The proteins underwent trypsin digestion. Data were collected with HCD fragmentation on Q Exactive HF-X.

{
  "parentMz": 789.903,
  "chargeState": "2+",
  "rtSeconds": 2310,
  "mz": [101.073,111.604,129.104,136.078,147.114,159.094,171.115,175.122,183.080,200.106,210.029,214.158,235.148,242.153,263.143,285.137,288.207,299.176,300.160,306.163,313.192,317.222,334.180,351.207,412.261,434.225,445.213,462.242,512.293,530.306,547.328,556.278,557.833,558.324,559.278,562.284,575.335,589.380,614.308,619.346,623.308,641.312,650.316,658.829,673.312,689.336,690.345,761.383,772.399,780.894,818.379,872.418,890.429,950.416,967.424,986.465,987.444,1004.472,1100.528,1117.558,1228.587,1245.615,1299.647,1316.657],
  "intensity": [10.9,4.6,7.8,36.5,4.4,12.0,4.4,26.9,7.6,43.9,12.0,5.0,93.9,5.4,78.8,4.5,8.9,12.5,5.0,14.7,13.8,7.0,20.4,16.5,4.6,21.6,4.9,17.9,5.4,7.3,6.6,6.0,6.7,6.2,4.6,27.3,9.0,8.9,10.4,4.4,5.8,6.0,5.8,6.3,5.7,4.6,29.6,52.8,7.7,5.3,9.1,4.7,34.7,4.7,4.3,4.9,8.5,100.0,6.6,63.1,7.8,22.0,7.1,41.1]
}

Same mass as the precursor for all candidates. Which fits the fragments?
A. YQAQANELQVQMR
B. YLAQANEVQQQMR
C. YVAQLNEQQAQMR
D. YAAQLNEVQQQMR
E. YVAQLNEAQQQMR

Best fit: E
Matched b and y ion counts: 3 for A, 5 for B, 15 for C, 5 for D and 17 for E.

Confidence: 99%
Peaks accounted for:
175.12,y_1
306.16,y_2
434.23,y_3
562.28,y_4
690.35,y_5
761.38,y_6
890.43,y_7
1004.47,y_8
1117.56,y_9
559.28,y_9^2
1245.62,y_10
623.31,y_10^2
1316.66,y_11
658.83,y_11^2
263.14,b_2
334.18,b_3
462.24,b_4
673.31,y_5-NH3
986.47,y_8-H2O
987.44,y_8-NH3
1100.53,y_9-NH3
1228.59,y_10-NH3
614.31,y_10-H2O^2
650.32,y_11-NH3^2
445.21,b_4-NH3
235.15,a_2
780.89,precursor-H2O^2
171.12,int. VA
200.11,int. AQ
214.16,int. QL-CO
242.15,int. QL
299.18,int. VAQ
313.19,int. AQL
412.26,int. VAQL
101.07,immonium Q
136.08,immonium Y